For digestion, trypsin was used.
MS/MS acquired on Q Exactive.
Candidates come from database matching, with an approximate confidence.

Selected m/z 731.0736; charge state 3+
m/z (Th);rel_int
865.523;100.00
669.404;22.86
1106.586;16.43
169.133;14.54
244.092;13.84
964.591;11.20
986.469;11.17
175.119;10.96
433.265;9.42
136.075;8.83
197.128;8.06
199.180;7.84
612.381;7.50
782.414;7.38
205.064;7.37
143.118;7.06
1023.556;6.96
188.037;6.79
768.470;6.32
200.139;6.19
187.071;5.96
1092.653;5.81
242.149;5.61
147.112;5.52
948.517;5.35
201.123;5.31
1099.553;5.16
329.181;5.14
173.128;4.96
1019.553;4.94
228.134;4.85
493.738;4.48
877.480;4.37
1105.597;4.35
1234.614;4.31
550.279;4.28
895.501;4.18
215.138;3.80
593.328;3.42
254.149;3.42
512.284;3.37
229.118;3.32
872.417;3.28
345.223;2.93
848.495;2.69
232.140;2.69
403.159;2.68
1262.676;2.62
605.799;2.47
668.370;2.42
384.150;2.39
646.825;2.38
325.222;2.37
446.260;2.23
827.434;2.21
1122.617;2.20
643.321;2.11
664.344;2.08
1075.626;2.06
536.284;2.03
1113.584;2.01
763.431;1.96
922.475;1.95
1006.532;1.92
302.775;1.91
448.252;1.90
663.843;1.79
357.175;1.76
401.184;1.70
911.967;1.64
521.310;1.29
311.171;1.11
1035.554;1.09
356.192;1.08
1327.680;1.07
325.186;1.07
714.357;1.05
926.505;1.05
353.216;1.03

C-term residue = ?
Arginine (R).

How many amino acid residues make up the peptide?
22 residues.

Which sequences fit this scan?
GM(ox)PVKNTGANIQVPVGPAVLGR - high, 99%

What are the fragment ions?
{"175.119": "y_1", "232.140": "y_2", "345.223": "y_3", "612.381": "y_6", "669.404": "y_7", "768.470": "y_8", "865.523": "y_9", "433.265": "y_9²⁺", "964.591": "y_10", "1092.653": "y_11", "205.064": "b_2", "401.184": "b_4", "643.321": "b_6", "986.469": "b_10", "493.738": "b_10²⁺", "1099.553": "b_11", "550.279": "b_11²⁺", "663.843": "b_13²⁺", "848.495": "y_9-NH3", "1075.626": "y_11-NH3", "922.475": "b_10-CH4SO", "1035.554": "b_11-CH4SO", "605.799": "b_12-NH3²⁺", "1262.676": "b_13-CH4SO", "169.133": "int(PV-CO)", "197.128": "int(PV)", "200.139": "int(NI-CO)", "228.134": "int(NI)", "242.149": "int(IQ)", "254.149": "int(PVG)", "325.186": "int(QVP)", "325.222": "int(PVK)", "353.216": "int(VPVG)", "356.192": "int(NIQ)", "521.310": "int(PVGPAV)", "664.344": "b_13²⁺ isotope"}

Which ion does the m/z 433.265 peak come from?
The peak at m/z 433.265 comes from y_9²⁺, that is, the last 9 residues (PVGPAVLGR), charge 2+.